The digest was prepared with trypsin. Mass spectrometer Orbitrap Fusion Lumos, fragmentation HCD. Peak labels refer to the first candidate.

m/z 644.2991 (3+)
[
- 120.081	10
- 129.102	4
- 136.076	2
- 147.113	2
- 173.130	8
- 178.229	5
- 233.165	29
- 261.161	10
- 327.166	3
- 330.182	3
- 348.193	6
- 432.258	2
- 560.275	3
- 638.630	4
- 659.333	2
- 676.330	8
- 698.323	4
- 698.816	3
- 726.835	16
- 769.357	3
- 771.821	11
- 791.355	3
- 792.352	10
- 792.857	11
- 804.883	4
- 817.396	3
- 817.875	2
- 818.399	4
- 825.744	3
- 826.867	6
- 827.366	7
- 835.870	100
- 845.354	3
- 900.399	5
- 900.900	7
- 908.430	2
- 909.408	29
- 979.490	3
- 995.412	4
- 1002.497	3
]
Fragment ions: {"147.113": "y1 +K", "432.258": "y3 +RE", "676.330": "y5 +ED", "791.355": "y6 +N[Deamidated]", "698.323": "y11 2+", "726.835": "y12 2+ +G", "792.352": "y13 2+ +M", "835.870": "y14 2+ +S", "909.408": "y15 2+ +F", "261.161": "b2 +IF", "348.193": "b3 +S", "129.102": "y1-H2O", "826.867": "y14-H2O 2+", "900.399": "y15-H2O 2+", "900.900": "y15-NH3 2+", "330.182": "b3-H2O", "233.165": "a2", "638.630": "prec-NH3 3+", "120.081": "imm(F)", "136.076": "imm(Y)", "792.857": "y13 2+ iso1", "827.366": "y14-H2O 2+ iso1"}
Top candidate: IFSMGYRGPMN[Deamidated]EDREK (98%)
Chemical formula: C82H127N23O27S2
Calculated monoisotopic mass: 1929.8713 Da
Mass error: +2.1 ppm
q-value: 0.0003
Precursor neutral mass: 1929.875 Da